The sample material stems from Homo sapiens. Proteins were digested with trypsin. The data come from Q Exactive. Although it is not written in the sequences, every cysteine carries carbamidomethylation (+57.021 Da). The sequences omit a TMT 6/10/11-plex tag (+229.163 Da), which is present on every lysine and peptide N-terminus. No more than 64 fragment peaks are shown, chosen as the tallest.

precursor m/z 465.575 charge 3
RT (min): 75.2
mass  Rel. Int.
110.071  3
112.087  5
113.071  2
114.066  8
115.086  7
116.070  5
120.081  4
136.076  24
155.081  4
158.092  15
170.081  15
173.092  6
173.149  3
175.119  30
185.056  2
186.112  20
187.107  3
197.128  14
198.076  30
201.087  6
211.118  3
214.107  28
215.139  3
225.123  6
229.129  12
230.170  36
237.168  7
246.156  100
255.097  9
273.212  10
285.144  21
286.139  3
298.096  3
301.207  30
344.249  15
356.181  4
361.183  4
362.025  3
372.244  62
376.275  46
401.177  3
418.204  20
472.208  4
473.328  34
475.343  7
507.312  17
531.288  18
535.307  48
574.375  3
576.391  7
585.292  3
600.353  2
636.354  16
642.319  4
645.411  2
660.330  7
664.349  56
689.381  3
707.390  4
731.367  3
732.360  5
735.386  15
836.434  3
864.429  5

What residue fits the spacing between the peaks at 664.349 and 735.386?
The difference is 71.037, which corresponds to alanine (A), residue mass 71.037.

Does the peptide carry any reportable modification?
None to report.

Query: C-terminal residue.
That is arginine (R).

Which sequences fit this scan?
AAYEAELGDAR
Match confidence: 99%

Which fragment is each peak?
{"112.087": "imm R-NH3", "136.076": "imm Y", "158.092": "y1-NH3", "173.092": "internal EA-CO", "175.119": "y1", "201.087": "internal EA", "229.129": "y2-NH3", "230.170": "tag ion", "246.156": "y2", "273.212": "a1", "286.139": "internal LGD", "301.207": "b1", "344.249": "a2", "361.183": "y3", "372.244": "b2", "401.177": "y4-NH3", "418.204": "y4", "507.312": "a3", "531.288": "y5", "535.307": "b3", "636.354": "a4", "642.319": "y6-H2O", "660.330": "y6", "664.349": "b4", "707.390": "a5", "731.367": "y7", "735.386": "b5", "836.434": "a6", "864.429": "b6"}

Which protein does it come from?
Prelamin-A/C (LMNA, P02545), residues 79 to 89.

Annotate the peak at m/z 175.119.
You are looking at y1 at m/z 175.119, which corresponds to the last residue (R), charge 1+.

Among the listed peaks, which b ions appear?
b1, b2, b3, b4, b5 and b6.

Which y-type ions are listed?
y1, y2, y3, y4, y5, y6 and y7.